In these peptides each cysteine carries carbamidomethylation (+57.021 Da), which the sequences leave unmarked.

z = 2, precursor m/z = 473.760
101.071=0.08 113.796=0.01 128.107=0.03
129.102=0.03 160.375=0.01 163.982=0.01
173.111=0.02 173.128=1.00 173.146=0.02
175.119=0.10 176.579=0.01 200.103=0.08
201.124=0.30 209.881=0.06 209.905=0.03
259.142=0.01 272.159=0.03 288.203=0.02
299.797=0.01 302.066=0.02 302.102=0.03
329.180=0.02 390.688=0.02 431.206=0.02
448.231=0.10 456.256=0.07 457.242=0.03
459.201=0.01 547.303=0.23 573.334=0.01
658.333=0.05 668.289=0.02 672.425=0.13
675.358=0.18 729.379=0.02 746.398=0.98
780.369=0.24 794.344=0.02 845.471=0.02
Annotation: imm(Q) 101.071; a2 173.128; y1 175.119; int. AQ 200.103; b2 201.124; b3 272.159; y2 288.203; y3-NH3 431.206; y3 448.231; int. AQVC 459.201; y4 547.303; y5-NH3 658.333; y5 675.358; y6-NH3 729.379; y6 746.398; y7 845.471
Assignment: TVAQVCLR, probability 0.99
PTMs: only the fixed ones | Formula: C39H71N13O12S | Monoisotopic mass: 945.5066 Da | Share of listed intensity explained: 79% | Cleavages seen: 7 of 7 | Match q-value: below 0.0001 | From protein: 2,5-diketo-D-gluconic acid reductase (BSQ49_11720, A0A3S6QRQ7) | Residues: 221-228 | Taxon: Liquorilactobacillus hordei

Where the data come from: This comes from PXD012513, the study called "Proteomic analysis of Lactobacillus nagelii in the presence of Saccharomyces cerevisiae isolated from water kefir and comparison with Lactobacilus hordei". The protease here was trypsin. Instrument: Q Exactive HF (fragmentation by HCD).